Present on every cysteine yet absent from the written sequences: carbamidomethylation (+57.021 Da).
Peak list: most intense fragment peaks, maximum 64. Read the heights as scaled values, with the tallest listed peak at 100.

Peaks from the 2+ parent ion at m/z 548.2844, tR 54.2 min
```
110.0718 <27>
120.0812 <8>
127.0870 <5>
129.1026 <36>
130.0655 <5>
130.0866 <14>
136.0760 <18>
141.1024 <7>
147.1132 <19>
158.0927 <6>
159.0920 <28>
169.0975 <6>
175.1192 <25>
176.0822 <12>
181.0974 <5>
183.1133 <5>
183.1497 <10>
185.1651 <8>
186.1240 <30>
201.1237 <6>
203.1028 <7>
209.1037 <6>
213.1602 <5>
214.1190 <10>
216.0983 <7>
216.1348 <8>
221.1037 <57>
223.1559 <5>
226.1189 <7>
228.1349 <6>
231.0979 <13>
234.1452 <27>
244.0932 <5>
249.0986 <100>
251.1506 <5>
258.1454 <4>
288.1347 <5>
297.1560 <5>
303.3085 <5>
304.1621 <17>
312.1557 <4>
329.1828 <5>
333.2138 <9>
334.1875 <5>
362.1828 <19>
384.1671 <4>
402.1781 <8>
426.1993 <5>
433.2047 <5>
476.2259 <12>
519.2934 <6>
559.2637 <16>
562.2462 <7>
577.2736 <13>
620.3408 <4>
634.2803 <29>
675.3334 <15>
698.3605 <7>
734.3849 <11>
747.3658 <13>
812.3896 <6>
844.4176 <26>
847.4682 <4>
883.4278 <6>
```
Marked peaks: 147.1132 [y1 +K], 234.1452 [y2 +S], 333.2138 [y3 +V], 519.2934 [y4 +W], 620.3408 [y5 +T], 734.3849 [y6 +N], 847.4682 [y7 +I], 249.0986 [b2 +[Gln->pyro-Glu]-QH], 362.1828 [b3 +I], 476.2259 [b4 +N], 577.2736 [b5 +T], 129.1026 [y1-H2O], 130.0866 [y1-NH3], 216.1348 [y2-H2O], 559.2637 [b5-H2O], 844.4176 [b7-H2O], 221.1037 [a2], 334.1875 [a3], 216.0983 [internal NT], 223.1559 [internal HI-CO], 228.1349 [internal IN], 251.1506 [internal HI], 288.1347 [internal TW], 329.1828 [internal INT], 384.1671 [internal NTW-H2O], 402.1781 [internal NTW], 110.0718 [H immonium], 159.0920 [W immonium]
Matches:
1. [Gln->pyro-Glu]-QHINTWVSK (confident, 99%)
Modifications: cyclisation to pyroglutamate on the N-terminus | Calculated monoisotopic mass: 1094.5509 Da | Precursor error: +3.1 ppm | Backbone bonds with an ion: 7 of 8 | Protein: Leukocyte elastase inhibitor (Serpinb9, O08797) | Position in protein: 130-138 | Species: Mus musculus | Measured neutral mass: 1094.554 Da | Stretches of unproven order: Q1-H2

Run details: The material is from Mus musculus. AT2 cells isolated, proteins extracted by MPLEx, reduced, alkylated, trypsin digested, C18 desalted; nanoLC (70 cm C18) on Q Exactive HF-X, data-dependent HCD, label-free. Sample conditions: strain: C57BL/6J; material: isolated lung alveolar type 2 cells; genotype: Sftpc I73T knock-in with Emc3 deletion in AT2 cells (I73T/CreERT;Emc3 flox/flox). The sample was digested using trypsin. Fragmented by HCD.